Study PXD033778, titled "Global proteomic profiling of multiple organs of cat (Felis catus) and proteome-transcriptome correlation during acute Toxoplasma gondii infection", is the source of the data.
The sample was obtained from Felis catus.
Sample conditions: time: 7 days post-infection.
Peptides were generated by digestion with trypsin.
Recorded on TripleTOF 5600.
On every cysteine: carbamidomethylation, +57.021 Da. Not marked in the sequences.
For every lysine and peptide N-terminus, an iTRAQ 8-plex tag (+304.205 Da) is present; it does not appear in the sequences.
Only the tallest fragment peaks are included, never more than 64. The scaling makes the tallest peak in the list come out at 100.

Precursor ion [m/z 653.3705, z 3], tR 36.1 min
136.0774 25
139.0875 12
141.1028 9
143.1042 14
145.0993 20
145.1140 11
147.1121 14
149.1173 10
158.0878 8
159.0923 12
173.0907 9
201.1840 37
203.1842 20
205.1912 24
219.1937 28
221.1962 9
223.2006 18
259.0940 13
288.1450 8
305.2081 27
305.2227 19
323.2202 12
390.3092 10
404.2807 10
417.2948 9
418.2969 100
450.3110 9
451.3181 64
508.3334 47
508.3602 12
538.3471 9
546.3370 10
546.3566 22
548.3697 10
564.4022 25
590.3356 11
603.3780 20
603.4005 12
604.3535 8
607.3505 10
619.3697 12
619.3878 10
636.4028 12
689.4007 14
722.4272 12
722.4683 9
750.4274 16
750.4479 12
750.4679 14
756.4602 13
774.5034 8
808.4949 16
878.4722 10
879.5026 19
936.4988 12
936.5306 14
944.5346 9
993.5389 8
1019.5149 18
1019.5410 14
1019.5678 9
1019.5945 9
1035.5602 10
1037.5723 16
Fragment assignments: [(451.3181, "y1+"), (508.3334, "y2+"), (636.4028, "y3+"), (808.4949, "y5+"), (418.2969, "b1+"), (546.3566, "b2+"), (603.3780, "b3+"), (750.4479, "b4+"), (879.5026, "b5+"), (936.4988, "b6+"), (1037.5723, "b7+"), (619.3697, "y3-NH3+"), (1019.5410, "b7-H2O+"), (390.3092, "a1+")]
Proposed sequence: LQGFEGTLTAQGK
Probability: 0.99
Monoisotopic mass: 1957.1094 Da
Error: -10.1 ppm
Intensity explained: 36%
Backbone bonds with an ion: 11 of 12
From protein: non-specific serine/threonine protein kinase (KALRN, A0ABI7ZB44)
Protein's organism: Felis catus
Stretches of unproven order: T9-A10